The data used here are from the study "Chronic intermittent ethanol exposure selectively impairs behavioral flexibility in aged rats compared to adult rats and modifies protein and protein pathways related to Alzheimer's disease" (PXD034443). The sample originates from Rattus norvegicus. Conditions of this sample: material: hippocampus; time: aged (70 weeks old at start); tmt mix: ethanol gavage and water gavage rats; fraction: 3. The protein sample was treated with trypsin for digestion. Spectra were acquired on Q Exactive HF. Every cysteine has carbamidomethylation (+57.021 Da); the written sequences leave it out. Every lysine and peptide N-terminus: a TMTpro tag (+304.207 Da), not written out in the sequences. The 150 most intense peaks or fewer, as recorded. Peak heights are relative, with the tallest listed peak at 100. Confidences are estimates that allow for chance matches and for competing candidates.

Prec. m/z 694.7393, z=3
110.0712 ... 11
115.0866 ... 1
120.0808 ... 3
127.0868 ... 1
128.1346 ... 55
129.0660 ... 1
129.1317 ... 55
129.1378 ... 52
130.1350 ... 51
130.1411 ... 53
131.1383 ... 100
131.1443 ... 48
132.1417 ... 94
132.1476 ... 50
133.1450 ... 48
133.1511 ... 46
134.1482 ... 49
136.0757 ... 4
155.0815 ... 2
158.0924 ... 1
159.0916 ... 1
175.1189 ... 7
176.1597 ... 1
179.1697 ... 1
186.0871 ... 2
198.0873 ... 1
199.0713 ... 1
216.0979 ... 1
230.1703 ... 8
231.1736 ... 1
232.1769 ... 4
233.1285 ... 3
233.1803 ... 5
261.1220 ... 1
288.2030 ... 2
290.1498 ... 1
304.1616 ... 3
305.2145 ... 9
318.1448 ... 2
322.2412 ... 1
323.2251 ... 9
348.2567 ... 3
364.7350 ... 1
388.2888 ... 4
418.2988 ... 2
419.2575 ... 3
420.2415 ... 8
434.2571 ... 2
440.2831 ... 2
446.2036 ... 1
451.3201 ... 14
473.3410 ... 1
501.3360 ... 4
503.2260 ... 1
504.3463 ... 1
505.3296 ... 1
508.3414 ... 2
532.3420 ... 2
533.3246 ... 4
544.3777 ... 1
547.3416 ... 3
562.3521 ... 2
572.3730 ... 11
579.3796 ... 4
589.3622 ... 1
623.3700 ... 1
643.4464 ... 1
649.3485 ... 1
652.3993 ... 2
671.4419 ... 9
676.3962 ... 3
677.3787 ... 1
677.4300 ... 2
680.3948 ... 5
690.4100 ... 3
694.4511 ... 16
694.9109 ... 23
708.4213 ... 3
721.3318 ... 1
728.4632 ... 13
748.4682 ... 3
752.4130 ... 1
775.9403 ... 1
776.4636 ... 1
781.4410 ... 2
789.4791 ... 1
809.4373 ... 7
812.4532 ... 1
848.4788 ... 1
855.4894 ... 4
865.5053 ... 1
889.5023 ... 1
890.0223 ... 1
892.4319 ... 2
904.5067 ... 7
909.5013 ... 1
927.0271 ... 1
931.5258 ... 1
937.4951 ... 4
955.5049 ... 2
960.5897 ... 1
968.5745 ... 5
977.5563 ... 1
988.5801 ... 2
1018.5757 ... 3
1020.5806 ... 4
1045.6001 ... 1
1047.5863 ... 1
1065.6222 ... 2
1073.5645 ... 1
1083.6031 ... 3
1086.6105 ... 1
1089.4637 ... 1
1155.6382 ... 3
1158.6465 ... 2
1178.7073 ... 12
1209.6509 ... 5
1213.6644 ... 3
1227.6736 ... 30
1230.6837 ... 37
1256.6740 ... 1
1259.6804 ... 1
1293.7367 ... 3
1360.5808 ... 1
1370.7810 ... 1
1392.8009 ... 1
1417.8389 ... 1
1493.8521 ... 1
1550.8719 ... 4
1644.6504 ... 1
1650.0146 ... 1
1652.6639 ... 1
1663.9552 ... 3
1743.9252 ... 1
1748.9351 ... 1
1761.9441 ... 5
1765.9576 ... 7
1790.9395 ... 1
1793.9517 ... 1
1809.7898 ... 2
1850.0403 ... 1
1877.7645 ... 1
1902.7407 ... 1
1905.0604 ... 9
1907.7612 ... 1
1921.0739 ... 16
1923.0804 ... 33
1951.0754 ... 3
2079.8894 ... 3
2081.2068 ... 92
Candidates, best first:
- NIGTVDISIKEER, probability 90%
Modifications: only the fixed ones
Chemical formula: C78[13C]14H158N20[15N]4O29
Calculated mass: 2081.1978 Da
Share of listed intensity explained: 59%
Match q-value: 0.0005
Observed mass: 2081.196 Da
Residues the ladder does not order: S8-I9
Peak annotations:
175.1189,y1
304.1616,y2
865.5053,y4
1065.6222,y6
1178.7073,y7
1293.7367,y8
1392.8009,y9
1493.8521,y10
1550.8719,y11
775.9403,y11^2
1663.9552,y12
419.2575,b1
532.3420,b2
589.3622,b3
690.4100,b4
789.4791,b5
904.5067,b6
1650.0146,b10
890.0223,b11^2
158.0924,y1-17
848.4788,y4-17
1086.6105,b8-18
504.3463,a2
305.2145,tag ion
128.1346,reporter ion
129.1317,reporter ion
129.1378,reporter ion
130.1350,reporter ion
130.1411,reporter ion
131.1383,reporter ion
131.1443,reporter ion
132.1417,reporter ion
132.1476,reporter ion
133.1450,reporter ion
133.1511,reporter ion
134.1482,reporter ion